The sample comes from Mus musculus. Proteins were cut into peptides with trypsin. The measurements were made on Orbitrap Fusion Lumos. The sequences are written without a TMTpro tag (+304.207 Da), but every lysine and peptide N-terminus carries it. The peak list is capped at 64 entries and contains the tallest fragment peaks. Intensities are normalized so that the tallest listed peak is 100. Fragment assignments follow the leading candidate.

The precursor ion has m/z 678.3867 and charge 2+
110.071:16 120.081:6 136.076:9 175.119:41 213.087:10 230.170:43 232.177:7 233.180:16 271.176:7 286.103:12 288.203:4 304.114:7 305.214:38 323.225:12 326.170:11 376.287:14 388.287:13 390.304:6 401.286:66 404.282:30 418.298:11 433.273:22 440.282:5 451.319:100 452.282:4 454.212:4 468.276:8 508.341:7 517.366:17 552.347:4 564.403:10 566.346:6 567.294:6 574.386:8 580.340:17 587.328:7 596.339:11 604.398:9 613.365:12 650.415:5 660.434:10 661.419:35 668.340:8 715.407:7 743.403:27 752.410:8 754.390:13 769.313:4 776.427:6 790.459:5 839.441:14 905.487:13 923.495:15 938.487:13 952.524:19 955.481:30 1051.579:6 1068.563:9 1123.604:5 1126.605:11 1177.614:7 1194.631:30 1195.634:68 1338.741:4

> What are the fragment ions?
120.08 imm. F | 136.08 imm. Y | 175.12 y1 | 271.18 y2-NH3 | 288.20 y2 | 305.21 cleaved tag | 326.17 int(PDL) | 401.29 y3 | 433.27 b1 | 552.35 a2 | 580.34 b2 | 596.34 y5-NH3 | 613.37 y5 | 715.41 a3 | 743.40 b3 | 776.43 y6 | 905.49 y7-H2O | 923.50 y7 | 955.48 b5 | 1068.56 b6

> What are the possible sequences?
QFYPDLIR
Posterior probability: 0.99

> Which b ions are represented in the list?
b1, b2, b3, b5 and b6.